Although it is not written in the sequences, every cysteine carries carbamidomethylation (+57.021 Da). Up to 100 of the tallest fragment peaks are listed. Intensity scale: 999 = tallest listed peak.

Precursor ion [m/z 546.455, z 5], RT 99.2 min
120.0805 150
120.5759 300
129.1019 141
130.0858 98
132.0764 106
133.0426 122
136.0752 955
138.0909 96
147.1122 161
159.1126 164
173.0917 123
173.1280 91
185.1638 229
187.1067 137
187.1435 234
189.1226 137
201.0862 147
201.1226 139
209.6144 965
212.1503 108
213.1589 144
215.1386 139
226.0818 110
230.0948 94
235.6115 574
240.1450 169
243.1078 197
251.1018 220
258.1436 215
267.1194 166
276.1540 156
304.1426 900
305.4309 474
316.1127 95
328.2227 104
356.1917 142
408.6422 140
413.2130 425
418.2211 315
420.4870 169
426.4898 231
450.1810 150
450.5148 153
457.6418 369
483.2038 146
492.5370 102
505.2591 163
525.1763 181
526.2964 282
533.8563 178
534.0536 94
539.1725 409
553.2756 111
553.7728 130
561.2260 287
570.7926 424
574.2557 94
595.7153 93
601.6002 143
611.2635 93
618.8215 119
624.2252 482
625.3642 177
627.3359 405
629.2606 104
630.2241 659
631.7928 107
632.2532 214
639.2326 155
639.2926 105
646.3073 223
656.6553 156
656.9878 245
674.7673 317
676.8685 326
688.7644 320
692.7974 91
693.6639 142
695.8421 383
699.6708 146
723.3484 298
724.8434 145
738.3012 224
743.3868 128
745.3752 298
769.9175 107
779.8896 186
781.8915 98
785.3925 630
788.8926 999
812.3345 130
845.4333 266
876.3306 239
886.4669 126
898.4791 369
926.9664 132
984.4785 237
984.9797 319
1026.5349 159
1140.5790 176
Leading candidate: RM[+15.9949]PCAEDYLSVVLNQLCVLHEK with a calcium ion in place of two protons (+37.947 Da) (unlocalised)
Est. probability: 0.90
Source protein: Albumin (ALB, P02768); Species: Homo sapiens; Observed mass: 2727.239 Da
What each peak is: 136.0752 = imm Y | 304.1426 = b_2 | 630.2241 = b_10-H2O^2 | 785.3925 = y_6 | 413.2130 = y_3 | 570.7926 = y_9^2 | 539.1725 = b_8^2 | 627.3359 = y_10^2 | 457.6418 = b_7^2 | 898.4791 = y_7 | 676.8685 = y_11^2 | 688.7644 = b_11^2 | 984.9797 = y_16^2 M+1 | 723.3484 = y_18^3 | 561.2260 = b_4 | 526.2964 = y_4 | 656.9878 = y_16^3 M+1 | 984.4785 = y_16^2 | 185.1638 = int VL-CO | 738.3012 = b_12^2 | 258.1436 = y_2-H2O | 243.1078 = int NQ | 625.3642 = y_5 | 1140.5790 = y_9 | 240.1450 = b_2-CH4SO | 159.1126 = int SV-CO | 505.2591 = y_8-NH3^2 | 147.1122 = y_1 | 1026.5349 = y_8 | 276.1540 = y_2 | 656.6553 = y_16^3 | 639.2326 = b_10^2 | 201.0862 = int AE | 699.6708 = y_17^3 | 213.1589 = int VL | 356.1917 = int LNQ | 129.1019 = y_1-H2O | 201.1226 = int LS | 187.1067 = int SV | 173.0917 = int AE-CO | 133.0426 = imm C(cam) | 618.8215 = y_10-NH3^2 | 769.9175 = y_13^2 | 130.0858 = y_1-NH3 | 595.7153 = b_9^2 | 173.1280 = int LS-CO

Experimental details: In terms of species, the sample is from Nitrososphaera viennensis EN76. Sample conditions: strain: EN76; material: membrane protein complex (ammonia monooxygenase band); treatment: DSSO cross-linking; medium: freshwater medium with ammonium chloride and pyruvate, continuous culture; extract: DDM membrane extract, BN-PAGE band 7. Proteins were proteolysed with trypsin. Spectra from Q Exactive HF, fragmentation method HCD.